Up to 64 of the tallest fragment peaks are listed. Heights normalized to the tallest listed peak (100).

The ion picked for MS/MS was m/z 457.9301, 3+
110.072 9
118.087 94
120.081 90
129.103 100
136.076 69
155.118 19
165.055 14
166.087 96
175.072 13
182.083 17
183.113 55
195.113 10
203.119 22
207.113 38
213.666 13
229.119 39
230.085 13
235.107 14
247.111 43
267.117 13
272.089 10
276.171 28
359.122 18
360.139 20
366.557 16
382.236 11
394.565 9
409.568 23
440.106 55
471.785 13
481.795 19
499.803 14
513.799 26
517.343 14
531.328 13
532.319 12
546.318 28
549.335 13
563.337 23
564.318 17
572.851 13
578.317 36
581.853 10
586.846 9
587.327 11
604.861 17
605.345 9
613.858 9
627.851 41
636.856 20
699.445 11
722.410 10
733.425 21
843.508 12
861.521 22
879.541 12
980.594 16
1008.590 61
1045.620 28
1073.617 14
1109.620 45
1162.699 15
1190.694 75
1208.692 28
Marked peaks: {"118.087": "y1", "120.081": "immonium F", "183.113": "b2-CH4SO", "229.119": "y2-H2O", "247.111": "b2", "382.236": "b6^2", "563.337": "b9^2", "604.861": "y10-CH4SO^2", "627.851": "b10^2", "636.856": "y10^2", "722.410": "y6", "1190.694": "b10-CH4SO"}
Candidates, best first:
1. VM(ox)FKKIKSFEV [0.99]
PTMs: oxidation on M2; Molecular formula: C65H106N14O16S; Precursor error: +3.8 ppm; Bond coverage: 6 of 10

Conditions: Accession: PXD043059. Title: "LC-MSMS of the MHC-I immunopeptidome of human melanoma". Organism of origin: Homo sapiens. Sample details: extract: MHC class I immunoprecipitated peptides. The peptides were not produced by a protease digestion step. Data were collected on orbitrap.